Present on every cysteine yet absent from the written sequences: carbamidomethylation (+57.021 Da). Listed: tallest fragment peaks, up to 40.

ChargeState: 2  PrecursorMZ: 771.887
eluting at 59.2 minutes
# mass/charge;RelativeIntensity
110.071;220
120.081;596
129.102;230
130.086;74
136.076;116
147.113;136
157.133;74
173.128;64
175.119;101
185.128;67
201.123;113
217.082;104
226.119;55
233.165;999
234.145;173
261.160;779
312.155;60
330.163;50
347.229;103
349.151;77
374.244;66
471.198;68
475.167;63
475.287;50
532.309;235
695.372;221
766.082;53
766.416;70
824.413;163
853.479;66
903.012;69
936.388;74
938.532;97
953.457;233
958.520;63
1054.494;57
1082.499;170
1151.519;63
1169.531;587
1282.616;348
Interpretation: LFLSEEEYGQISK
Estimated confidence: very strong, 99%
Not ruled out: none found
Mods: none
Formula: C70H107N15O24
Calculated mass: 1541.7613 Da
Intensity explained: 82%
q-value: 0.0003
Observed mass: 1541.759 Da
Order not fixed by the main ion series: L1-F2
Marked peaks: [(120.081, "Imm-F"), (129.102, "y1-H2O"), (130.086, "y1-NH3"), (136.076, "Imm-Y"), (147.113, "y1"), (173.128, "internal LS-CO"), (201.123, "internal LS"), (217.082, "internal SE"), (233.165, "a2"), (234.145, "y2"), (261.160, "b2"), (347.229, "y3"), (349.151, "internal YGQ"), (374.244, "b3"), (475.167, "internal SEEE"), (475.287, "y4"), (532.309, "y5"), (695.372, "y6"), (824.413, "y7"), (953.457, "y8"), (1082.499, "y9"), (1151.519, "y10-H2O"), (1169.531, "y10"), (1282.616, "y11")]

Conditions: The proteins had been digested by trypsin. MS/MS on Orbitrap Exploris 480, fragmentation by HCD.